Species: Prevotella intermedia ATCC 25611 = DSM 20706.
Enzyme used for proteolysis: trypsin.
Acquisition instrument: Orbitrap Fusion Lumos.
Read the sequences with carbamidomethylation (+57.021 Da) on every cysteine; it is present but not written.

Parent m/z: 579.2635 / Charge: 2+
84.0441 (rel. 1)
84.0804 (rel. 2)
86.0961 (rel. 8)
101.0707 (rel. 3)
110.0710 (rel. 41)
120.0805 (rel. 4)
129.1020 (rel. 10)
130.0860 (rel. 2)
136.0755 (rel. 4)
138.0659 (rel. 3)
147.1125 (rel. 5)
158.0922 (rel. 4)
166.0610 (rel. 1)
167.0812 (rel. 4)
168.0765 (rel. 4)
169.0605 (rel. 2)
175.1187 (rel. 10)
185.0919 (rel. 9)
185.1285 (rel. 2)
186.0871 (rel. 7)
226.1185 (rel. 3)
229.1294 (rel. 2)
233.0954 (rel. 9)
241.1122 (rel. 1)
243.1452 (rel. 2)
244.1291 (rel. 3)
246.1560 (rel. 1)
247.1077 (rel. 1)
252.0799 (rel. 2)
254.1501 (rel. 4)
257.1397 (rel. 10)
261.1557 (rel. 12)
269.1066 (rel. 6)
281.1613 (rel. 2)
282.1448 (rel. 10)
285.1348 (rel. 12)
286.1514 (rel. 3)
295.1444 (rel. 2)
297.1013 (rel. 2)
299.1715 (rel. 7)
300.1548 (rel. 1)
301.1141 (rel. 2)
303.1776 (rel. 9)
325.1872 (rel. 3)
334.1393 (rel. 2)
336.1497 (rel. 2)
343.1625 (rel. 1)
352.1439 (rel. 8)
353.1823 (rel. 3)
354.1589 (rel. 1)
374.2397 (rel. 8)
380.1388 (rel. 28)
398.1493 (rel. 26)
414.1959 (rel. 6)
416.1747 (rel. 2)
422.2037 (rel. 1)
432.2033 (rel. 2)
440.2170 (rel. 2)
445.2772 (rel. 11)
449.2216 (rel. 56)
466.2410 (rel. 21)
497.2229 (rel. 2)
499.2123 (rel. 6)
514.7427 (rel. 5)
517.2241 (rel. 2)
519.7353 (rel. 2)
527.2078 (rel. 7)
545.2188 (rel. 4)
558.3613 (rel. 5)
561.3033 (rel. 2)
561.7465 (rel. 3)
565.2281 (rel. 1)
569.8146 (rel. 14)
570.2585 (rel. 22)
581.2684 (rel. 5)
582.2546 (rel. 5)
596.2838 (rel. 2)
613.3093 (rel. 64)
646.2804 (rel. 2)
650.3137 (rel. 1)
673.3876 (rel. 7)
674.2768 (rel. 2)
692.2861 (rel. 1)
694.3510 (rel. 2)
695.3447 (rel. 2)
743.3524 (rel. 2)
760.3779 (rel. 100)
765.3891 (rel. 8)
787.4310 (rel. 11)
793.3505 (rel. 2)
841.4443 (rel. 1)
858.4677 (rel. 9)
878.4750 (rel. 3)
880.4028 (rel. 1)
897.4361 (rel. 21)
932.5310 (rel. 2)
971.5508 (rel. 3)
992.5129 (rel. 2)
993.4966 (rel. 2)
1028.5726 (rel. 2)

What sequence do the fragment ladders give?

The neutral mass calculated from the precursor m/z 579.2635 and charge 2+ is 1156.512 Da.

Starting from water plus a proton (19.018), the y series reads from the C-terminus:
y1 175.1187: +156.1009 = R
y2 246.1560: +71.0373 = A
y3 303.1776: +57.0216 = G
y4 466.2410: +163.0634 = Y
y5 613.3093: +147.0683 = F
y6 760.3779: +147.0686 = F
y7 897.4361: +137.0582 = H
Going from the last y ion to the whole peptide (MH+): 260.08 = tentatively E + M, order unknown

b series, read from the N-terminus, beginning at a proton (1.007):
b? 398.1493: +397.1420 = an open gap
b? 545.2188: +147.0695 = F
b? 692.2861: +147.0673 = F

Sequence with mass gaps: <gap 260.08>HFFYGAR.

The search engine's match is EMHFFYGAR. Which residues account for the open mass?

260.08 = EM (calculated 260.083)
The whole peptide comes to 1156.512 Da, against 1156.512 measured.

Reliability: confident
Ion assignments:
y1 +R: 175.1187
y2 +A: 246.1560
y3 +G: 303.1776
y4 +Y: 466.2410
y5 +F: 613.3093
y6 +F: 760.3779
y7 +H: 897.4361
y7(2+): 449.2216
y8(2+) +M: 514.7427
b3 +EMH: 398.1493
b4 +F: 545.2188
b5 +F: 692.2861
y1-NH3: 158.0922
y2-NH3: 229.1294
y3-NH3: 286.1514
y5-NH3: 596.2838
y6-NH3: 743.3524
y7-NH3: 880.4028
b3-H2O: 380.1388
b4-H2O: 527.2078
b5-H2O: 674.2768
a2: 233.0954
a4: 517.2241
p-H2O(2+): 570.2585
internal-MH-CO: 241.1122
internal-HF-CO: 257.1397
internal-MH: 269.1066
internal-HF: 285.1348
internal-FF: 295.1444
internal-MHF: 416.1747
internal-HFF: 432.2033
immonium E-H2O: 84.0441
immonium H: 110.0710
immonium F: 120.0805
immonium Y: 136.0755
Probably co-isolated: QGLANDIALNK (2+, m/z 578.82): y1 147.1125, b2 186.0871, y2 261.1557, b3 299.1715, y3 374.2397, y4 445.2772, y5 558.3613, y6 673.3876, y7 787.4310, y8 858.4677, y9 971.5508, y10 1028.5726